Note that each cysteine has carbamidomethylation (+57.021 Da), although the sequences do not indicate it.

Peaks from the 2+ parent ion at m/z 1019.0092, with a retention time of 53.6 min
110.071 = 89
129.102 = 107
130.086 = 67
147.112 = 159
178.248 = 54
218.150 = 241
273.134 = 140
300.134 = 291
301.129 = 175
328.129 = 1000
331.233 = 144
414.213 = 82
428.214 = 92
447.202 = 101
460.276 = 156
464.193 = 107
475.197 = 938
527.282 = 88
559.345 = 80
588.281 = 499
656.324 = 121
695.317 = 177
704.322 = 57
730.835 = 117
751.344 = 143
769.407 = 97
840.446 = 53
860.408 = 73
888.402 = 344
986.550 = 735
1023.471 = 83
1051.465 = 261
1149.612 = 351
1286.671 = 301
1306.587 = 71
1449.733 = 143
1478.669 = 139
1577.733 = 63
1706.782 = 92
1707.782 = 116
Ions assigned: 147.112 is y1 +K, 218.150 is y2 +A, 331.233 is y3 +L, 460.276 is y4 +E, 559.345 is y5 +V, 986.550 is y10, 1149.612 is y11 +Y, 1286.671 is y12 +H, 1449.733 is y13 +Y, 328.129 is b2 +[Delta:H(2)C(2)]-DW, 475.197 is b3 +F, 588.281 is b4 +L, 751.344 is b5 +Y, 888.402 is b6 +H, 1051.465 is b7 +Y, 1306.587 is b10 +PSA, 704.322 is b11 2+ +T, 1478.669 is b12 +A, 1577.733 is b13 +V, 1706.782 is b14 +E, 129.102 is y1-H2O, 130.086 is y1-NH3, 695.317 is b11-H2O 2+, 730.835 is b12-H2O 2+, 300.134 is a2, 447.202 is a3, 860.408 is a6, 1023.471 is a7, 273.134 is int(YH-CO), 301.129 is int(YH), 414.213 is int(LYH), 428.214 is int(PSATA), 464.193 is int(YHY), 527.282 is int(PSATAV), 110.071 is immonium H, 1707.782 is b14 iso1
Peptide call: [Delta:H(2)C(2)]-DWFLYHYPSATAVELAK (confidence 0.90)
PTMs: an acetaldehyde adduct on the N-terminus
Theoretical neutral mass: 2036.0044 Da
Error: -0.3 ppm
Intensity explained: 96%
Backbone bonds with an ion: 13 of 16
Observed mass: 2036.004 Da
Residues whose order the peaks leave open: D1-W2, P8-A10

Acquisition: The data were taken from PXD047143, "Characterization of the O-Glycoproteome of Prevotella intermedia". Sample species: Prevotella intermedia ATCC 25611 = DSM 20706. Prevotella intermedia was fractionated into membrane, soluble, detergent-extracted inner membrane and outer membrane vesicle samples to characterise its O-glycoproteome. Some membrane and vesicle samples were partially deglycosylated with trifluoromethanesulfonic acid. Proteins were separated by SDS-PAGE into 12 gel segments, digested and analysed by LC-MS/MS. Digestion protease: trypsin. The experiment used Orbitrap Fusion Lumos as its mass spectrometer.